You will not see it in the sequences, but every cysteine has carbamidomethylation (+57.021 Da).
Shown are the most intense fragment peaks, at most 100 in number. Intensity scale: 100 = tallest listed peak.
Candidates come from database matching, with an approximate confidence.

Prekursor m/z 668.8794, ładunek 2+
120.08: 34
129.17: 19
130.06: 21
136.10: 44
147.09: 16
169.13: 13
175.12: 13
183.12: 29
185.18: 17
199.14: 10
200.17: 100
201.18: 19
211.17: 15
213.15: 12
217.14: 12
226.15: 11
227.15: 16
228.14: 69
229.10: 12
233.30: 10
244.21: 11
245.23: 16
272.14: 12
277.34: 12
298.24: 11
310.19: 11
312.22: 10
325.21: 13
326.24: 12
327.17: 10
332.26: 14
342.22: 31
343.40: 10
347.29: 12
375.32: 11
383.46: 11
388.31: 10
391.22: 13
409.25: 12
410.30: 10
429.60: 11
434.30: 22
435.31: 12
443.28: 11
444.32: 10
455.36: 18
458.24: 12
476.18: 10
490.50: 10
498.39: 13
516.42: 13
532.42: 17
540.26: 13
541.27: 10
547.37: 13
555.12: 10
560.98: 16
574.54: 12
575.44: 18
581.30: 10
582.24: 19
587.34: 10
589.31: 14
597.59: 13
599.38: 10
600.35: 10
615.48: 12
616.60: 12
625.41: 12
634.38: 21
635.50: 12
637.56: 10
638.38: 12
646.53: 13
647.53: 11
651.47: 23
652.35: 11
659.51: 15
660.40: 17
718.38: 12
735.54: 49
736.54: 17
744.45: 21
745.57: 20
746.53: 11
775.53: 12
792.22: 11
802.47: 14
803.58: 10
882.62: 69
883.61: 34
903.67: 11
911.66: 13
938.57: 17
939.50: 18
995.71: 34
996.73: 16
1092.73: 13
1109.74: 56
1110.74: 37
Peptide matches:
1. NLNLFTSISSLK	very strong
Modified residues: none | Formula: C60H101N15O19 | Theoretical neutral mass: 1335.7398 Da | Explained intensity: 42% | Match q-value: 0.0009 | Protein's organism: Toxoplasma gondii | Observed mass: 1335.744 Da | Order not shown by the fragments: N1-L2, S10-L11
Labelled peaks:
| m/z | ion |
|---|---|
| 147.09 | y1 |
| 347.29 | y3 |
| 434.30 | y4 |
| 547.37 | y5 |
| 634.38 | y6 |
| 735.54 | y7 |
| 882.62 | y8 |
| 995.71 | y9 |
| 498.39 | y9(2+) |
| 1109.74 | y10 |
| 228.14 | b2 |
| 342.22 | b3 |
| 455.36 | b4 |
| 903.67 | b8 |
| 129.17 | y1-H2O |
| 1092.73 | y10-NH3 |
| 211.17 | b2-NH3 |
| 325.21 | b3-NH3 |
| 200.17 | a2 |
| 120.08 | imm F |
| 736.54 | y7 M+1 |
| 883.61 | y8 M+1 |
| 996.73 | y9 M+1 |
| 1110.74 | y10 M+1 |

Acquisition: Species sampled: Toxoplasma gondii. The proteins were cleaved with trypsin. Tandem mass spectra were obtained on Orbitrap Eclipse. Expect fragment mass errors of up to 0.5 m/z.